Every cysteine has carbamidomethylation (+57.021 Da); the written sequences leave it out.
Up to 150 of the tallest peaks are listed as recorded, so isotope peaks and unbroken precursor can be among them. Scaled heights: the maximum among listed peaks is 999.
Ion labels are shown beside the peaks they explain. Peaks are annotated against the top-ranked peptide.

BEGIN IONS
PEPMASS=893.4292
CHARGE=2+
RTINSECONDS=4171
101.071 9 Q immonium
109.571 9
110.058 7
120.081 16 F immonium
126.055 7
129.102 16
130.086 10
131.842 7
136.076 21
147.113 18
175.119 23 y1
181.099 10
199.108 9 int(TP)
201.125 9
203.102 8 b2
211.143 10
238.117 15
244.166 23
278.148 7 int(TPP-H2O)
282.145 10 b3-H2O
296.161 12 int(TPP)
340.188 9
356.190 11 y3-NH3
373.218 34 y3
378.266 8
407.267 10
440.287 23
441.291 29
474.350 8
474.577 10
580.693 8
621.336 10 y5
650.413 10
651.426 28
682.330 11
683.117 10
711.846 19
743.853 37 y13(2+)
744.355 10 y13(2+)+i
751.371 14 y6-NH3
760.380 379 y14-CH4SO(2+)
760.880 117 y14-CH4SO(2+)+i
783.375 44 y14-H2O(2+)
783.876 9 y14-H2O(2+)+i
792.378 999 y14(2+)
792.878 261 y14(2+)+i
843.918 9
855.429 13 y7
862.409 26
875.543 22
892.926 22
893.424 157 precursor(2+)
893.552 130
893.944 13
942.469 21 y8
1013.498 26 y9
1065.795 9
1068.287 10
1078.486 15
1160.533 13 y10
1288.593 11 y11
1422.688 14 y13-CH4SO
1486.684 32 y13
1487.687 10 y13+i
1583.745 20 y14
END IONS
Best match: TTPPTQM[Oxidation]ASSFTFPTR
Probability correct: 99%
PTMs: oxidation on M7 | Molecular formula: C78H120N20O26S | Share of listed intensity explained: 80% | Bonds covered: 10 of 15 | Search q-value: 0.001 | Order not fixed by the main ion series: P4-T5, S10-F11, T12-F13, P14-T15

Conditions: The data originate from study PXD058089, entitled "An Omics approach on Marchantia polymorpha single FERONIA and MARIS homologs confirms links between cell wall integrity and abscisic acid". The sample originates from Marchantia polymorpha. Sample details: run type: fraction series; material: thallus with rhizoids; pooled conditions: Tak-1, Tak-2, Mpfer-1, Mpmri-1; extract: strong cation exchange fractionation; fraction: SCX fraction 5. Proteolytic enzyme: trypsin. Instrument and fragmentation method: Q Exactive Plus, HCD.